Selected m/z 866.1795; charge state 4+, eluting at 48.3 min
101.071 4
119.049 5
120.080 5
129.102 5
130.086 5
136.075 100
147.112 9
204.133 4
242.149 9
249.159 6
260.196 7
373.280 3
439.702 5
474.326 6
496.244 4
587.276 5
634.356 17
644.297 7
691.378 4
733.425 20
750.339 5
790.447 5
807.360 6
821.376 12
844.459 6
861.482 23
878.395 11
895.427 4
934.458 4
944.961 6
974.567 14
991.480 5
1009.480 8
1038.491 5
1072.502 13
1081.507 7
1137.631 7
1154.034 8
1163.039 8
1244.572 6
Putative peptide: RSDEVYALGAFDGLH(cam)TVEGSYYLQVC(cam)TLLK
Chance of being right: 25%
Lower-ranked matches: (cam)-RSDEVYALGAFDGLHTVEGSYYLQVC(cam)TLLK (confidence 15%); RSD(cam)EVYALGAFDGLHTVEGSYYLQVC(cam)TLLK (confidence 10%); RSDE(cam)VYALGAFDGLHTVEGSYYLQVC(cam)TLLK (confidence 10%)
The doubt is over which residue is modified.
Annotated peaks, assuming the first: 136.075 is immonium Y; 861.482 is y7; 733.425 is y6; 634.356 is y5; 974.567 is y8; 1072.502 is b20-H2O++; 821.376 is b7; 242.149 is int(LQ); 147.112 is y1; 1163.039 is b21++; 1009.480 is b18++; 1154.034 is b21-H2O++; 260.196 is y2; 1081.507 is b20++; 1137.631 is y9; 1244.572 is b22++; 474.326 is y4; 844.459 is y7-NH3; 944.961 is b17++; 129.102 is y1-H2O; 991.480 is b9; 120.080 is immonium F; 587.276 is b5; 750.339 is b6; 130.086 is y1-NH3; 101.071 is immonium Q; 895.427 is b16++; 496.244 is b9++; 934.458 is b8; 373.280 is y3

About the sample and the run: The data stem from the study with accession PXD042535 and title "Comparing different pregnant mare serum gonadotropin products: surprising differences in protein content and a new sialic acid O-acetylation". Species of origin: Equus caballus. The study compares the protein composition and the site-specific N-glycosylation of four commercial pregnant mare serum gonadotropin (equine chorionic gonadotropin) products by proteomics. Each product is one run, analysed for protein identification and glycopeptides. Recorded for this sample: material: pregnant mare serum gonadotropin product; product: company A. Protein digestion was performed with trypsin. The data come from Q Exactive.